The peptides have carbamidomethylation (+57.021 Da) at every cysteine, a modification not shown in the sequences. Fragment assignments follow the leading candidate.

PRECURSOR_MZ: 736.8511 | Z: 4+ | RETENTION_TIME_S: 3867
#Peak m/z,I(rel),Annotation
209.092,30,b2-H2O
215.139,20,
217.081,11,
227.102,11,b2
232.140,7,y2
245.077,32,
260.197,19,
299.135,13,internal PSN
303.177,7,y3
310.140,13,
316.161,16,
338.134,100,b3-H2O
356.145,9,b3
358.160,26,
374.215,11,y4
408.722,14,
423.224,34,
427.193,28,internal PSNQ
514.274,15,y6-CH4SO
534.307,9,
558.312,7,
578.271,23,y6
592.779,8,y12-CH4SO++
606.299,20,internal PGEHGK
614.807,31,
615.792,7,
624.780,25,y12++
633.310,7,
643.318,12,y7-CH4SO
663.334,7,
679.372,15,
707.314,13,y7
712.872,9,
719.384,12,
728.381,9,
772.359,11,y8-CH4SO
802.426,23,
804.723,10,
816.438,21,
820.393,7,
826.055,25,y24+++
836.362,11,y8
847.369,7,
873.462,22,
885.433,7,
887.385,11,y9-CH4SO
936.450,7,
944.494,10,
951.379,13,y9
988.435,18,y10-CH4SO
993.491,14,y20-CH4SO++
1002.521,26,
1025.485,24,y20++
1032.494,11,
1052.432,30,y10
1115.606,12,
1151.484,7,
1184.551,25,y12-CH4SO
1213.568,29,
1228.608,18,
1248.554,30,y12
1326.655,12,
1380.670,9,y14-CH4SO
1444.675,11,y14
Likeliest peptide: EPEIPSNQPGEHGKPVPVTDEEGM[+15.9949]AAGR
Estimated probability: 0.99
Modified residues: oxidation on M24
Calculated mass: 2943.3669 Da
Explained intensity: 52%
Backbone bonds with an ion: 14 of 27
Taxon: Caenorhabditis elegans
Observed mass: 2943.375 Da
Residues whose order the peaks leave open: E1-P2, P5-Q8, P9-K14, P15-V16, P17-V18, G23-M24, G27-R28
Another precursor seems to contribute: DELIAEREQELK/2 at m/z 736.88, with b2 (245.077); y2 (260.197); b3 (358.160); y8 (1002.521); y9 (1115.606); b10 (1213.568); b11 (1326.655)

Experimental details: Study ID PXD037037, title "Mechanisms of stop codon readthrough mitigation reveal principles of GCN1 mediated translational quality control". Species listed for the study: Caenorhabditis elegans and Homo sapiens. The digest was prepared with trypsin. Run on Q Exactive HF, fragmented with HCD.